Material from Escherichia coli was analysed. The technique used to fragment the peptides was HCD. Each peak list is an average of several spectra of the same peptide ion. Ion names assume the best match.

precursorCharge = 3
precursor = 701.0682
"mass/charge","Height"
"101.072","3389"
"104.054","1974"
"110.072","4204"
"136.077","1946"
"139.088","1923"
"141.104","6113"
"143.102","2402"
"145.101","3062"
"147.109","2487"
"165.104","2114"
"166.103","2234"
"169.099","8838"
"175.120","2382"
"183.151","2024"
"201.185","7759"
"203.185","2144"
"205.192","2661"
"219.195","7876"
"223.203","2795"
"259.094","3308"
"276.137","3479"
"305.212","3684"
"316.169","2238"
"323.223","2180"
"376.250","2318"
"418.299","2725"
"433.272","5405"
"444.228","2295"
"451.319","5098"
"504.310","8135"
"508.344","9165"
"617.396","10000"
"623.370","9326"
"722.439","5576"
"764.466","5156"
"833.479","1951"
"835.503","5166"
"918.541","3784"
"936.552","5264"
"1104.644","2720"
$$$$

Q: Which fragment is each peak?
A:
451.319: y1 +K(+304.21)
508.344: y2 +G
623.370: y3 +D
722.439: y4 +V
433.272: b1 +(+304.21)-Q
504.310: b2 +A
617.396: b3 +I
764.466: b4 +F
835.503: b5 +A
936.552: b6 +T
1104.644: b8 +PA
833.479: y5-NH3
918.541: b6-H2O
141.104: internal-PA-CO
169.099: internal-PA
276.137: internal-FQ
316.169: internal-PAF
444.228: internal-PAFQ
101.072: Imm-Q
305.212: tag ion

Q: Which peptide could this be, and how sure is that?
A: (+304.21)-QAIFATPAFQVDGK(+304.21) (prob. 0.99)

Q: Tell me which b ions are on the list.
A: b1, b2, b3, b4, b5, b6 and b8.

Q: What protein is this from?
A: Periplasmic chaperone PpiD (ppiD, P0ADY1), residues 119 to 132.